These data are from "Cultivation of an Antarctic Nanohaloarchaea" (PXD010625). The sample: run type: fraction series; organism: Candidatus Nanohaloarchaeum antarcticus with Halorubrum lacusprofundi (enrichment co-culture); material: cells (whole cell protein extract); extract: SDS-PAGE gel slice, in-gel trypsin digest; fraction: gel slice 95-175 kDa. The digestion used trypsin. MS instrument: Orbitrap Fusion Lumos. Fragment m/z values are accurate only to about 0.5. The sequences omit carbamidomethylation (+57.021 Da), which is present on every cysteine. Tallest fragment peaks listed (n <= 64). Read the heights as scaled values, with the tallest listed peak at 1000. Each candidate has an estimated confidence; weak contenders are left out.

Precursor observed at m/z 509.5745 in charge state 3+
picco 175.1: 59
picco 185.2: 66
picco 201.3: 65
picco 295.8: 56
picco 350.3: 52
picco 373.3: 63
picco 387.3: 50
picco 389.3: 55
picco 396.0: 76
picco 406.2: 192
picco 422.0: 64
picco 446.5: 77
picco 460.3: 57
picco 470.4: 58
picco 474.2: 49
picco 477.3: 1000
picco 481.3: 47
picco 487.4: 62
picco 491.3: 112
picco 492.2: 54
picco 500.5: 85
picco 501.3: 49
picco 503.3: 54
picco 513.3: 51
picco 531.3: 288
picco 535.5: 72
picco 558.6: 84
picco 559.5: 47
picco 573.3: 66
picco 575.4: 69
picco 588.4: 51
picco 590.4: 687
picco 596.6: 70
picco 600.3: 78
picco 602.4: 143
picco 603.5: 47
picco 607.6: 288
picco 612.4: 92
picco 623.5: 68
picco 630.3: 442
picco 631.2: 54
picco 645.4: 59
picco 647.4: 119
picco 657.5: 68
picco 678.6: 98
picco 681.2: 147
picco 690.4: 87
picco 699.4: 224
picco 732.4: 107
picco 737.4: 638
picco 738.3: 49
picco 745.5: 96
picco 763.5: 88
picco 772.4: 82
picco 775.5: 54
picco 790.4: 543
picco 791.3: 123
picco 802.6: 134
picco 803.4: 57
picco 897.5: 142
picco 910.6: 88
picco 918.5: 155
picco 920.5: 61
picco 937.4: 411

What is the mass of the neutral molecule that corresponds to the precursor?
The value is 1525.702 Da, the product of (m/z − 1.00728) and 3.

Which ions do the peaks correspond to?
175.1 -> y1 +R, 406.2 -> y3 +CA, 477.3 -> y4 +A, 590.4 -> y5 +L, 295.8 -> y5(2+), 737.4 -> y6 +F, 897.5 -> y7 +C, 531.3 -> b5, 630.3 -> b6 +V, 790.4 -> b7 +C, 937.4 -> b8 +F, 389.3 -> y3-NH3, 573.3 -> y5-NH3, 513.3 -> b5-H2O, 612.4 -> b6-H2O, 772.4 -> b7-H2O, 631.2 -> b6 M+1, 738.3 -> y6 M+1, 791.3 -> b7 M+1

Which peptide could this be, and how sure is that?
KEGTDVCFLACAR
Certainty: 99%